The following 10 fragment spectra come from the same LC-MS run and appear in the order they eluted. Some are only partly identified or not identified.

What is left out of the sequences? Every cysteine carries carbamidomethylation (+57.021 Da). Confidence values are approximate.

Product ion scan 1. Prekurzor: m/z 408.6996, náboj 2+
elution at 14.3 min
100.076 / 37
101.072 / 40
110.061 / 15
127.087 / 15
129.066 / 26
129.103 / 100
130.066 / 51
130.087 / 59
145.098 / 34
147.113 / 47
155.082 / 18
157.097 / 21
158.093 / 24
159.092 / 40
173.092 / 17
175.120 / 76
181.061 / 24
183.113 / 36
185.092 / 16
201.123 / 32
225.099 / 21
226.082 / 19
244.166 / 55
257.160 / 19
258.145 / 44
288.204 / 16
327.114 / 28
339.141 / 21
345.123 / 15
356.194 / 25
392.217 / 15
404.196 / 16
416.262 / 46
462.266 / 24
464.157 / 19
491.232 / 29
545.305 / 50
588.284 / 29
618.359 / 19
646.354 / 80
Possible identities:
  LDPSCPK [probable, 90%]
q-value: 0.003 | From protein: Tetratricopeptide repeat domain 7, isoform A (Ttc7, Q7KN74) | Protein positions: 810-816 | Order not fixed by the main ion series: L1-D2
Ions assigned: y1-H2O 129.10; y1-NH3 130.09; y1 147.11; a2 201.12; y2 244.17; int. PSC-H2O 327.11; int. PSC 345.12; y3 404.20; y4 491.23; y5 588.28

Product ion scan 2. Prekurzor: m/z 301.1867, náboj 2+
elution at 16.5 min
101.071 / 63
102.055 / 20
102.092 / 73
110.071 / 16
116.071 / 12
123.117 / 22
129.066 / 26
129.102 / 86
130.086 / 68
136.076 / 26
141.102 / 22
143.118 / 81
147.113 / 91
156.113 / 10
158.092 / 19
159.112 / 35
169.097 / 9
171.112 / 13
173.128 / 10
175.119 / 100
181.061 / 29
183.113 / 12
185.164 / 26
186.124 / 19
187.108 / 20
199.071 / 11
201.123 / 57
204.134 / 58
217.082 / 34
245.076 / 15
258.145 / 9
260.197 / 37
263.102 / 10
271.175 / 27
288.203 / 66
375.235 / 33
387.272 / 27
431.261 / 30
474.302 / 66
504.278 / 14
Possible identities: unknown

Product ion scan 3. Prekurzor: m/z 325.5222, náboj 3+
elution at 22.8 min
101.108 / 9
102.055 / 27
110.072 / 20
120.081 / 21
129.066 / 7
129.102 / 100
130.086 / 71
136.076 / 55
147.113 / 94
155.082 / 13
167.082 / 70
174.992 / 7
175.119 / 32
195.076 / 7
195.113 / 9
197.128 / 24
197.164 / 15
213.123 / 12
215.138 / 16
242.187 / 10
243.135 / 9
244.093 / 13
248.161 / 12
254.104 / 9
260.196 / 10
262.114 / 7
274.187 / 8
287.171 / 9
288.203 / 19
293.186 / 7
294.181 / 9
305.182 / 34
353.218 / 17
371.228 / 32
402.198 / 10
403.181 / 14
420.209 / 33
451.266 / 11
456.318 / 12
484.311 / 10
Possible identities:
  KLGCGAQLK [possible, 40%]
  IEFEPIVK [unlikely, 10%]
  other [possible, 50%]
Different peptides fit this precursor.
Ions assigned (top candidate): a1 101.11; y1-H2O 129.10; y1-NH3 130.09; y1 147.11; b2 242.19; y2 260.20; y3-NH3 371.23

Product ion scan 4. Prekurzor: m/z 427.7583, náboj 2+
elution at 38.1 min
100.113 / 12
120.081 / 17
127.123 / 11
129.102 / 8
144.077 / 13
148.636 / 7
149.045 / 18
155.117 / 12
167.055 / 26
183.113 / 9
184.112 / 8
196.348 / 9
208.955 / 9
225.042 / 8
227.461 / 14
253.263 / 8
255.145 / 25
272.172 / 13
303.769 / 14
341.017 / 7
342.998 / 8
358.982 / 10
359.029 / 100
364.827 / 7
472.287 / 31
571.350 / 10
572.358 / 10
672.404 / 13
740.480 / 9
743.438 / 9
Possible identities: no confident match

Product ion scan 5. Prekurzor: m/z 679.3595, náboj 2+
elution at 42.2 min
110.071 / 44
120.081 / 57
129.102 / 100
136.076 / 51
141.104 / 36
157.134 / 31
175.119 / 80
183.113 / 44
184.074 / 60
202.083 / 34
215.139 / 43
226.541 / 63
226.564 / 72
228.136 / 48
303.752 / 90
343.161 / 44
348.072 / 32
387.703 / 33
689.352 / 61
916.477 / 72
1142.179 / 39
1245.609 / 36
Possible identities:
  LNDVNLSNIAER [probable, 85%]
  other [unlikely, 15%]
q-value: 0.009 | From protein: G protein beta subunit 5 (Gbeta5, Q9W3J1) | Protein positions: 40-51 | Order not fixed by the main ion series: L1-N2, N5-L6, S7-E11
Ions assigned: y1 175.12; b2 228.14; b3 343.16; y6 689.35; y8 916.48

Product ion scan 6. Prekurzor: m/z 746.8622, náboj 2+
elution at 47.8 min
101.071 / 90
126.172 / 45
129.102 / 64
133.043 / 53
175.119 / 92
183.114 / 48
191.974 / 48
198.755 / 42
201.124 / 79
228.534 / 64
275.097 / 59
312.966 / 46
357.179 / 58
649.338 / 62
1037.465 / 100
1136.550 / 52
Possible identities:
  IDQVCIDNNVFR [probable, 85%]
  other [unlikely, 15%]
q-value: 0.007 | From protein: Innexin inx2 (Inx2, Q9V427) | Protein positions: 14-25 | Order not fixed by the main ion series: I1-Q3, C5-D7, N8-F11
Ions assigned: imm Q 101.07; imm C(cam) 133.04; y1 175.12; a2 201.12; b3 357.18; y5 649.34; y8 1037.47; y9 1136.55

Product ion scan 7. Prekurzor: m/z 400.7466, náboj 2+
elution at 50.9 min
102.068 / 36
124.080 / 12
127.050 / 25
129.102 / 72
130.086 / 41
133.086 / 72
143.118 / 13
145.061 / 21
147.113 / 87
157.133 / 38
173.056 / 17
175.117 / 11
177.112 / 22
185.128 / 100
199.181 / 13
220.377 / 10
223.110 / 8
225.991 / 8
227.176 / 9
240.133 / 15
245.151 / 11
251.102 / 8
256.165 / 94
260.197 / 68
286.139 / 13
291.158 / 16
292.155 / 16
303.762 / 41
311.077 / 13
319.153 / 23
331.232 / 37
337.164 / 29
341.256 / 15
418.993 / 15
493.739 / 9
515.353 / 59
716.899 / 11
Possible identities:
  DGILAALK [probable, 85%]
  other [unlikely, 15%]
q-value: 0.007 | From protein: alanine transaminase (Alat, Q9VYD9) | Protein positions: 459-466 | Order not fixed by the main ion series: D1-G2, L4-A5
Ions assigned: y1-H2O 129.10; y1-NH3 130.09; a2 145.06; y1 147.11; b2 173.06; int. LAA 256.17; y2 260.20; b3 286.14; y3 331.23; y5 515.35

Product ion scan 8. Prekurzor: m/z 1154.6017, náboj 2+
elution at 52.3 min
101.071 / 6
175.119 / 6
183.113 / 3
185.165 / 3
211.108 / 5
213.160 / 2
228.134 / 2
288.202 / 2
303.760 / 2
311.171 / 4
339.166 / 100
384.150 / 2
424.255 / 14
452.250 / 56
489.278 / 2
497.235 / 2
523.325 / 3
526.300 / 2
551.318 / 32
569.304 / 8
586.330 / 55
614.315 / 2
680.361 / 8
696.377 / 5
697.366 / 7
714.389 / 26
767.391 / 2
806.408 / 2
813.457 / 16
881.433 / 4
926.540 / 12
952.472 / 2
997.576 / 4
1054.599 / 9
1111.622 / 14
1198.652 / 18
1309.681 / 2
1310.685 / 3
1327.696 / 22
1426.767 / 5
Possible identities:
  DLSLLQIQMRDLEGYKETR [possible, 55%]
  other [possible, 45%]
Ions assigned: imm Q 101.07; y1 175.12; b2-H2O 211.11; y5 696.38; b10 1198.65; b12 1426.77

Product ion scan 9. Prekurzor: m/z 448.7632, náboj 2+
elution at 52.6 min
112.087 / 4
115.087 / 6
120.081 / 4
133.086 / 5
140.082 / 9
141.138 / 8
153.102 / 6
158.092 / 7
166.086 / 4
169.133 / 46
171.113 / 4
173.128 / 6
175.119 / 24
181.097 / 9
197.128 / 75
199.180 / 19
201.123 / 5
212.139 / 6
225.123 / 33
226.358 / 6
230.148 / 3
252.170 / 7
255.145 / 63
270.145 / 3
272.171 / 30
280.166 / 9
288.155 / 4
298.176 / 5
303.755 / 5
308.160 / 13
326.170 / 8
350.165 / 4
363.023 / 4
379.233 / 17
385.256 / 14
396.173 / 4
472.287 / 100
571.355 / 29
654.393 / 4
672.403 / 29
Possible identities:
  (pyro)-QLLSLSPR [likely, 70%]
  other [unlikely, 30%]
Ions assigned: imm R-NH3 112.09; y1-NH3 158.09; int. LS-CO 173.13; y1 175.12; a2 197.13; int. LS 201.12; b2 225.12; y2-NH3 255.15; int. SLS-H2O 270.15; y2 272.17; y5^2 280.17; int. SLS 288.16; int. LSP 298.18; y4 472.29; y6-H2O 654.39; y6 672.40

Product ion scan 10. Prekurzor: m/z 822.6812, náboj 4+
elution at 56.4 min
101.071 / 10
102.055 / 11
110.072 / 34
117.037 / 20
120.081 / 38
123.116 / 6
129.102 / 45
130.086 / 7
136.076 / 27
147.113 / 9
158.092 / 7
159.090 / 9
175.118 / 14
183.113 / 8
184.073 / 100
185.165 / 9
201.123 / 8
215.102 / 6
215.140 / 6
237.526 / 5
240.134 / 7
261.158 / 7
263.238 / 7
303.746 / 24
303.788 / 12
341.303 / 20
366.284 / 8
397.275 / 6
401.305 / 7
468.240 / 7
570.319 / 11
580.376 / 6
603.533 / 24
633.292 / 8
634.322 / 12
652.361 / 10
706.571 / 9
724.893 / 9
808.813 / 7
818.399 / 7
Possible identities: unassigned

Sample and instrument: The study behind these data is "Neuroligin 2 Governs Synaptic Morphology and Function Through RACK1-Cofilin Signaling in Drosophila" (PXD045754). Source organism: Drosophila melanogaster. The proteins were cleaved with trypsin. Spectra were acquired by HCD fragmentation; the instrument was Q Exactive.